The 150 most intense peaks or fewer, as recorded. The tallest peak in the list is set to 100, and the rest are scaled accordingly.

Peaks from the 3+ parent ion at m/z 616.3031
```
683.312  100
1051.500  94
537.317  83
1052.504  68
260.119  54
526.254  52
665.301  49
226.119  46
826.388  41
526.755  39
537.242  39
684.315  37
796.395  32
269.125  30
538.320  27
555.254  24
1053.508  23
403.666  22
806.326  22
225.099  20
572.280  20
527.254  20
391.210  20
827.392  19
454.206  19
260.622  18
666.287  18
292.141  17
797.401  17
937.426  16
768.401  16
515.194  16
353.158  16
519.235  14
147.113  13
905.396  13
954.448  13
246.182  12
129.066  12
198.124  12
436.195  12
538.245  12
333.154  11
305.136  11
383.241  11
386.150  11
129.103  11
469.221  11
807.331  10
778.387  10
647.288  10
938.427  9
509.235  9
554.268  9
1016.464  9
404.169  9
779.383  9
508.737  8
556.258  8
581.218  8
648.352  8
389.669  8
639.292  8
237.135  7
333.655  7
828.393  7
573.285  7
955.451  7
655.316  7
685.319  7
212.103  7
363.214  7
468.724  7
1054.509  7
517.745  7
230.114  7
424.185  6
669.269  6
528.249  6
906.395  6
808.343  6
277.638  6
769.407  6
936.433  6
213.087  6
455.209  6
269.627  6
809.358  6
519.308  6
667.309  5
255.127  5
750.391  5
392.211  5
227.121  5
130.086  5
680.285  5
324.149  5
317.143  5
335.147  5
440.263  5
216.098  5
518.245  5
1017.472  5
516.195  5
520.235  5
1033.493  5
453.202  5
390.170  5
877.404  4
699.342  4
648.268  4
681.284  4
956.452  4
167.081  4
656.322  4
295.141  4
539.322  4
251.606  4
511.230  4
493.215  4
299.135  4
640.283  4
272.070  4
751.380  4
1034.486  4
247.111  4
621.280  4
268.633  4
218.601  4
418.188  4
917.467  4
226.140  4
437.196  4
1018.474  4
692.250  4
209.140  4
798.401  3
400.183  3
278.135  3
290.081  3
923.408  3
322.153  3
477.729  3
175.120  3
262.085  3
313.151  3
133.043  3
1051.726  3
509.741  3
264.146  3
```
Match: HSQTTQIPQC(+57.02)EPGHVK
Conf.: confident, 99%
Not ruled out: -
Elemental formula: C77H123N25O26S; Measured neutral mass: 1845.887 Da; Stretches of unproven order: H1-S2, C10-E11
Interpreted peaks:
y(1)-H2O 129.103
y(1)-NH3 130.086
C(cam) immonium 133.043
y(1) 147.113
int PQ-CO 198.124
int HV-CO 209.140
int QT-H2O 212.103
int SQ 216.098
b(4)-H2O²⁺ 218.601
b(2) 225.099
int PQ 226.119
int PQ isotope 227.121
int QT 230.114
int HV 237.135
y(2) 246.182
int C(+57.02)E-CO 262.085
b(5)-H2O²⁺ 269.125
b(5)-H2O²⁺ isotope 269.627
int C(+57.02)E-H2O 272.070
int C(+57.02)E 290.081
int PGH 292.141
b(6)-H2O²⁺ 333.154
b(6)-H2O²⁺ isotope 333.655
b(3)-H2O 335.147
b(3) 353.158
y(3) 383.241
int PQC(+57.02) 386.150
int PGHV 391.210
int PGHV isotope 392.211
b(4)-H2O 436.195
b(4)-H2O isotope 437.196
y(4) 440.263
b(4) 454.206
b(4) isotope 455.209
y(8)-H2O²⁺ 468.724
y(8)²⁺ 477.729
int PQC(+57.02)E 515.194
int PQC(+57.02)E isotope 516.195
y(9)-NH3²⁺ 517.745
y(9)-NH3²⁺ isotope 518.245
y(9)²⁺ 526.254
y(9)²⁺ isotope 526.755
y(9)²⁺ 2nd isotope 527.254
b(5)-H2O 537.242
y(5) 537.317
b(5)-H2O isotope 538.245
y(5) isotope 538.320
y(5) 2nd isotope 539.322
b(5) 555.254
b(5) isotope 556.258
y(6)-H2O 648.352
a(6) 655.316
a(6) isotope 656.322
b(6)-H2O 665.301
b(6)-NH3 666.287
int PQC(+57.02)EPG 669.269
b(6) 683.312
b(6) isotope 684.315
b(6) 2nd isotope 685.319
a(7) 768.401
a(7) isotope 769.407
b(7)-H2O 778.387
b(7) 796.395
b(7) isotope 797.401
b(7) 2nd isotope 798.401
y(7)-NH3 809.358
y(7) 826.388
y(7) isotope 827.392
y(7) 2nd isotope 828.393
y(8)-H2O 936.433
y(8)-NH3 937.426
y(8)-NH3 isotope 938.427
y(8) 954.448
y(8) isotope 955.451
y(8) 2nd isotope 956.452
y(9)-H2O 1033.493
y(9) 1051.500
y(9) isotope 1052.504
y(9) 2nd isotope 1053.508
y(9) 3rd isotope 1054.509

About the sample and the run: The protein sample was treated with trypsin for digestion. What were the spectra measured on? Q Exactive HF.